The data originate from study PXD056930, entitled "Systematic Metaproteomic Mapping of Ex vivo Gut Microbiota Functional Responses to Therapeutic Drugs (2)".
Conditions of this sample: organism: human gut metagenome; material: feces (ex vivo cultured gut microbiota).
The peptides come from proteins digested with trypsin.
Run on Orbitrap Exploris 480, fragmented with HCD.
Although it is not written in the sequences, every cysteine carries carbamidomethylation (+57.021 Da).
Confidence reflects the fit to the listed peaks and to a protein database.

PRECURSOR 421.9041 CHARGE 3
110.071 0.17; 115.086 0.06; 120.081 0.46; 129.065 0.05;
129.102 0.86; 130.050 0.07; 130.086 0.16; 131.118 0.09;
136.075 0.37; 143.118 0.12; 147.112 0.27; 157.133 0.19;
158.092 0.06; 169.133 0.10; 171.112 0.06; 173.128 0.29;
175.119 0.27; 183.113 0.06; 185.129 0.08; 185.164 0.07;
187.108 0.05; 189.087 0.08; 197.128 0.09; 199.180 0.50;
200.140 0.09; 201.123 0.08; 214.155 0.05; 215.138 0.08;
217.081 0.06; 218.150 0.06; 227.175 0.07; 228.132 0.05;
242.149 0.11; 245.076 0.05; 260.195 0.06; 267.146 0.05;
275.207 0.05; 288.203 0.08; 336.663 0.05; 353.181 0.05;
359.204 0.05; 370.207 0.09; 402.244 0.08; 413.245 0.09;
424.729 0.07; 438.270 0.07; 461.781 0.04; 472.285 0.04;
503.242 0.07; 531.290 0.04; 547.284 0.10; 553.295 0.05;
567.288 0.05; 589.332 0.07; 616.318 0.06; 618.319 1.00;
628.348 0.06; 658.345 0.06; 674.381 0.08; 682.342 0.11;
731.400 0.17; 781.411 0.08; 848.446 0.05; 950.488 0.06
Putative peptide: LQQIVEDYKK
Est. probability: 99%
PTMs: none
Error: +2.7 ppm
Explained intensity: 28%
Bonds covered: 8 of 9
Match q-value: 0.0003
Neutral mass: 1262.690 Da
Order not fixed by the main ion series: L1-Q2
Peaks accounted for:
110.071 0.17 <unknown>; 115.086 0.06 <unknown>; 120.081 0.46 <unknown>; 129.065 0.05 <unknown>;
129.102 0.86 <y1-H2O+>; 130.050 0.07 <unknown>; 130.086 0.16 <y1-NH3+>; 131.118 0.09 <unknown>;
136.075 0.37 <imm(Y)>; 143.118 0.12 <unknown>; 147.112 0.27 <y1+>; 157.133 0.19 <unknown>;
158.092 0.06 <unknown>; 169.133 0.10 <unknown>; 171.112 0.06 <unknown>; 173.128 0.29 <unknown>;
175.119 0.27 <unknown>; 183.113 0.06 <unknown>; 185.129 0.08 <unknown>; 185.164 0.07 <unknown>;
187.108 0.05 <unknown>; 189.087 0.08 <unknown>; 197.128 0.09 <unknown>; 199.180 0.50 <unknown>;
200.140 0.09 <unknown>; 201.123 0.08 <unknown>; 214.155 0.05 <a2+>; 215.138 0.08 <unknown>;
217.081 0.06 <unknown>; 218.150 0.06 <unknown>; 227.175 0.07 <unknown>; 228.132 0.05 <unknown>;
242.149 0.11 <b2+>; 245.076 0.05 <unknown>; 260.195 0.06 <unknown>; 267.146 0.05 <unknown>;
275.207 0.05 <y2+>; 288.203 0.08 <unknown>; 336.663 0.05 <unknown>; 353.181 0.05 <b3-NH3+>;
359.204 0.05 <unknown>; 370.207 0.09 <b3+>; 402.244 0.08 <unknown>; 413.245 0.09 <unknown>;
424.729 0.07 <unknown>; 438.270 0.07 <y3+>; 461.781 0.04 <unknown>; 472.285 0.04 <unknown>;
503.242 0.07 <unknown>; 531.290 0.04 <unknown>; 547.284 0.10 <unknown>; 553.295 0.05 <y4+>;
567.288 0.05 <unknown>; 589.332 0.07 <unknown>; 616.318 0.06 <unknown>; 618.319 1.00 <unknown>;
628.348 0.06 <unknown>; 658.345 0.06 <unknown>; 674.381 0.08 <unknown>; 682.342 0.11 <y5+>;
731.400 0.17 <unknown>; 781.411 0.08 <y6+>; 848.446 0.05 <unknown>; 950.488 0.06 <unknown>